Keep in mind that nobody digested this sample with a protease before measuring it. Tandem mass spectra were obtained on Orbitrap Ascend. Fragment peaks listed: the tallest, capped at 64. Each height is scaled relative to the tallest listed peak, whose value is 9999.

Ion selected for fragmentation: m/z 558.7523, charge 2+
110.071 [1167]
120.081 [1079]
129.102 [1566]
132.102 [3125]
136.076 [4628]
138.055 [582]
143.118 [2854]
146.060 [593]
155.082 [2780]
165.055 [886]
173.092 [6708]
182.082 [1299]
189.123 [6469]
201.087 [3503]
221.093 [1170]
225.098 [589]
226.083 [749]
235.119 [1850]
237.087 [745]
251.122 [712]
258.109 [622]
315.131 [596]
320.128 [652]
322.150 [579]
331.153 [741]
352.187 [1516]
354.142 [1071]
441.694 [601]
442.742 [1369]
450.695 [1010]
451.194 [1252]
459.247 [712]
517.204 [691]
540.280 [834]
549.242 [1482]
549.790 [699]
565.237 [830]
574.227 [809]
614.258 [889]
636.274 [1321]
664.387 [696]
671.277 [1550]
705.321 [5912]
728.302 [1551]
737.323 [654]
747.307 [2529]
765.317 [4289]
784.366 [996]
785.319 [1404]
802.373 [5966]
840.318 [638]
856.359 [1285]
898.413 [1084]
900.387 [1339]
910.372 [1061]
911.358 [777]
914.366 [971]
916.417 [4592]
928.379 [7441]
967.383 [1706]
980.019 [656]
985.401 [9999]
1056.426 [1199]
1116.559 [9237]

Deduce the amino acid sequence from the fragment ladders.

The neutral mass is 1115.490 Da for the 2+ precursor at m/z 558.7523.

y series (read from the C-terminus; start 19.018, water plus a proton):
y1 132.102: +113.084 = L/I
y2 189.123: +57.021 = G
y3 352.187: +163.064 = Y
y? 705.321: +353.134 = residues not identified by this step
y? 802.373: +97.052 = P
y? 916.417: +114.044 = N
Interval from the last y ion to the full peptide (MH+): 200.08 = a mass that would fit A + E, or C + P

Reading the b ions from the N-terminus, with a proton (1.007) as the start:
b2 201.087: +200.080 = a mass that would fit A + E, or C + P
b3 315.131: +114.044 = N
b5 549.242: +234.111 = a mass that would fit A + Y, or F + S, or H + P
b6 636.274: +87.032 = S
b7 765.317: +129.043 = E
b8 928.379: +163.062 = Y
b9 985.401: +57.022 = G
Going from the last b ion to the whole peptide (MH+ minus water): 113.09 = L/I

Across the two ladders, b 549.242 to the complement of y 705.321: 137.06 = H

Result: {200.080}NPHSEYGL, incomplete where a mass is shown. I and L are not distinguished.

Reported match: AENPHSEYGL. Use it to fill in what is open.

200.080: AE, 200.080 by calculation
Total: 1115.488 Da calculated, 1115.490 Da from the precursor.

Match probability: 0.99
Ion assignments:
  110.07 imm. H
  132.10 y_1
  136.08 imm. Y
  173.09 a_2
  189.12 y_2
  201.09 b_2
  221.09 int. YG
  225.10 int. HS
  235.12 int. PH
  315.13 b_3
  322.15 int. PHS
  352.19 y_3
  354.14 int. HSE
  451.19 int. PHSE
  517.20 int. HSEY
  549.24 b_5
  614.26 int. PHSEY
  636.27 b_6
  671.28 int. PHSEYG
  705.32 y_6
  737.32 a_7
  747.31 b_7-H2O
  765.32 b_7
  784.37 y_7-H2O
  802.37 y_7
  898.41 y_8-H2O
  900.39 a_8
  910.37 b_8-H2O
  911.36 b_8-NH3
  916.42 y_8
  928.38 b_8
  967.38 b_9-H2O
  985.40 b_9